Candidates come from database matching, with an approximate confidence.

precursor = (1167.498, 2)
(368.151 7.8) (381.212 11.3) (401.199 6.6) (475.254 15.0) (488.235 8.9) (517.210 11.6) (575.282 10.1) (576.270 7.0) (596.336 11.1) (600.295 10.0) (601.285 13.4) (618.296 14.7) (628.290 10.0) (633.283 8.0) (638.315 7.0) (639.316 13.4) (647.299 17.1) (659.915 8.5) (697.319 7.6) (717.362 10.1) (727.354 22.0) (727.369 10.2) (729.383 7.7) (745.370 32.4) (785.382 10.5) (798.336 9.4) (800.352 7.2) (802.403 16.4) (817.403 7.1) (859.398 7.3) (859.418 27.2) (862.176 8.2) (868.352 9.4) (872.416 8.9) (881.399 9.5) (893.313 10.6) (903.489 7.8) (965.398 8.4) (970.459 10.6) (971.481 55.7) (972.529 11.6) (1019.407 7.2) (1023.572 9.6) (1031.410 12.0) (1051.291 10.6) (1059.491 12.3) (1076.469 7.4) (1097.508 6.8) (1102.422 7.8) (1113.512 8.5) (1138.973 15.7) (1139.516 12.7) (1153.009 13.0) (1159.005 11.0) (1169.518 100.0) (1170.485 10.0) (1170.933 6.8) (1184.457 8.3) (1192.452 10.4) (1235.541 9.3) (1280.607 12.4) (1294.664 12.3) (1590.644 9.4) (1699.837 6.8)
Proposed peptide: SGTELSAVGSVC(+57.02)SDADC(+57.02)QEYAK 90%
Molecular formula: C93H148N26O40S2
Monoisotopic mass: 2332.9788 Da
Intensity explained: 15%
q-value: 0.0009
Protein match: E3 ubiquitin-protein ligase MYCBP2 (MYCBP2, O75592)
Species: Homo sapiens
Order taken from the database: S1-L5, S6-V8, S10-S13, D14-D16, Q18-E19, Y20-K22
Fragment assignments:
- 381.212: y_3+
- 488.235: b_5+
- 628.290: b_7-H2O+
- 638.315: y_5+
- 727.369: b_8-H2O+
- 745.370: b_8+
- 798.336: y_6+
- 802.403: b_9+
- 1159.005: p-NH3++
- 1235.541: b_13+

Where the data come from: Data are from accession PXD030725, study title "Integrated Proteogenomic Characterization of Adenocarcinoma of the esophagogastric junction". Organism(s): Homo sapiens. Sample details: material: esophagogastric junction tissue. Cleaved with trypsin. Analysis was carried out on autoflex.